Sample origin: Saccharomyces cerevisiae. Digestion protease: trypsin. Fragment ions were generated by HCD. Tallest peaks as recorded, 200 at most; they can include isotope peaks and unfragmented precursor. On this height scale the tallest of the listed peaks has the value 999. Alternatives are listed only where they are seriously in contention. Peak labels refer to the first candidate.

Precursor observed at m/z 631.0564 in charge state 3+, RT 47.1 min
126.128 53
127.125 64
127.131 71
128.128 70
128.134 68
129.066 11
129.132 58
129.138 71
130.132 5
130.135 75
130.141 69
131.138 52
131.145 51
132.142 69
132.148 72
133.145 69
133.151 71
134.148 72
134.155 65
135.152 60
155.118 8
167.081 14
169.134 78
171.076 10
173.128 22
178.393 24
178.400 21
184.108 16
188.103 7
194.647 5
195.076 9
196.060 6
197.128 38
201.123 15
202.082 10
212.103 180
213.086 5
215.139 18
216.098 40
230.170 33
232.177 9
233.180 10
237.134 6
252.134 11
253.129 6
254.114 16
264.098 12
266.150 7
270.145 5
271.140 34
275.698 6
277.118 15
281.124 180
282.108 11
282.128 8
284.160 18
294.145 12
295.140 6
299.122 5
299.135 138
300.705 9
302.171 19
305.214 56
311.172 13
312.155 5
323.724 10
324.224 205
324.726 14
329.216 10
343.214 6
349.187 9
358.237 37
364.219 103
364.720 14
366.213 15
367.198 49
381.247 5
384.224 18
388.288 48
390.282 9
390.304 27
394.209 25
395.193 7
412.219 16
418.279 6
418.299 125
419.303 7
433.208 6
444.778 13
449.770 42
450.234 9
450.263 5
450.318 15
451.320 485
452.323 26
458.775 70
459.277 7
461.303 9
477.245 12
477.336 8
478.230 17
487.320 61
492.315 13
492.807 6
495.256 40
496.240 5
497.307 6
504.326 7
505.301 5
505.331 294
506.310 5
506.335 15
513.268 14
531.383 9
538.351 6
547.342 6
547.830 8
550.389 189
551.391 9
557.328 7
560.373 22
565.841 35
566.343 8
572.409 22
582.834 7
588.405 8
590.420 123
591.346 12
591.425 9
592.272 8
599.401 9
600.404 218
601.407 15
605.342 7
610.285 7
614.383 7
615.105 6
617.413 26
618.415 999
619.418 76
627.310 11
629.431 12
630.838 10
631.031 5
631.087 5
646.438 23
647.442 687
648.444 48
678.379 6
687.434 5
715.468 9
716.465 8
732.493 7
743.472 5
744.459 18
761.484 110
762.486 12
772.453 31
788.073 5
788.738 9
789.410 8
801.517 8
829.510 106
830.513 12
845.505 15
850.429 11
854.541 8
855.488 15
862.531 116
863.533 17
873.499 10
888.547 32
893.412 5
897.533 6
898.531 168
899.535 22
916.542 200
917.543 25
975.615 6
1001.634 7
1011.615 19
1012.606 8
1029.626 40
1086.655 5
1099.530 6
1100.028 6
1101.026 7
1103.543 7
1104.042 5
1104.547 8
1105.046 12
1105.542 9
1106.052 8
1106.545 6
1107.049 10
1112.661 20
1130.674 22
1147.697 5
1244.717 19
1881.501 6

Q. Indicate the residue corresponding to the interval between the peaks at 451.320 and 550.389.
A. The gap amounts to 99.069; the matching residue is valine (V) at residue mass 99.068.

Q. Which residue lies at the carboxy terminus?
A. Lysine, symbol K.

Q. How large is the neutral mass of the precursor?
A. 1890.147 Da, where the mass equals 3 times (m/z − 1.00728).

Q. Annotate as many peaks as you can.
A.
  451.320 y(1)
  550.389 y(2)
  275.698 y(2)^2+
  647.442 y(3)
  324.224 y(3)^2+
  761.484 y(4)
  381.247 y(4)^2+
  862.531 y(5)
  975.615 y(6)
  418.299 b(1)
  505.331 b(2)
  618.415 b(3)
  715.468 b(4)
  829.510 b(5)
  916.542 b(6)
  1029.626 b(7)
  1130.674 b(8)
  1244.717 b(9)
  629.431 y(3)-H2O
  743.472 y(4)-H2O
  744.459 y(4)-NH3
  845.505 y(5)-NH3
  487.320 b(2)-H2O
  600.404 b(3)-H2O
  898.531 b(6)-H2O
  1011.615 b(7)-H2O
  1012.606 b(7)-NH3
  1112.661 b(8)-H2O
  390.304 a(1)
  477.336 a(2)
  590.420 a(3)
  801.517 a(5)
  888.547 a(6)
  1001.634 a(7)
  169.134 int. PV-CO
  173.128 int. SI-CO
  184.108 int. PN-CO
  188.103 int. TN-CO
  197.128 int. PV
  201.123 int. SI
  202.082 int. NS
  212.103 int. PN
  215.139 int. IT
  216.098 int. TN
  281.124 int. PNS-H2O
  284.160 int. SIT-H2O
  299.135 int. PNS
  302.171 int. SIT
  311.172 int. NPV
  412.219 int. SIPN
  513.268 int. PNSIT
  627.310 int. PNSITN
  305.214 intact tag
  126.128 reporter ion
  127.125 reporter ion
  127.131 reporter ion
  128.128 reporter ion
  128.134 reporter ion
  129.132 reporter ion
  129.138 reporter ion
  130.132 reporter ion
  130.135 reporter ion
  130.141 reporter ion
  131.138 reporter ion
  131.145 reporter ion
  132.142 reporter ion
  132.148 reporter ion
  133.145 reporter ion
  133.151 reporter ion
  134.148 reporter ion
  134.155 reporter ion
  135.152 reporter ion
  282.128 int. PNS-H2O M+1
  324.726 y(3)^2+ M+1
  419.303 b(1) M+1
  452.323 y(1) M+1
  506.335 b(2) M+1
  551.391 y(2) M+1
  591.425 a(3) M+1
  601.407 b(3)-H2O M+1
  619.418 b(3) M+1
  648.444 y(3) M+1
  716.465 b(4) M+1
  762.486 y(4) M+1
  830.513 b(5) M+1
  863.533 y(5) M+1
  899.535 b(6)-H2O M+1
  917.543 b(6) M+1

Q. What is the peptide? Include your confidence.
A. (+304.21)-ISIPNSITNPVK(+304.21) [high]

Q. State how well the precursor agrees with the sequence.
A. Error +2.0 ppm vs. calculated m/z 631.0551.

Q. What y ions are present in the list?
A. y1, y2, y3, y4, y5 and y6.

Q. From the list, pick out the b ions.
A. b1, b2, b3, b4, b5, b6, b7, b8 and b9.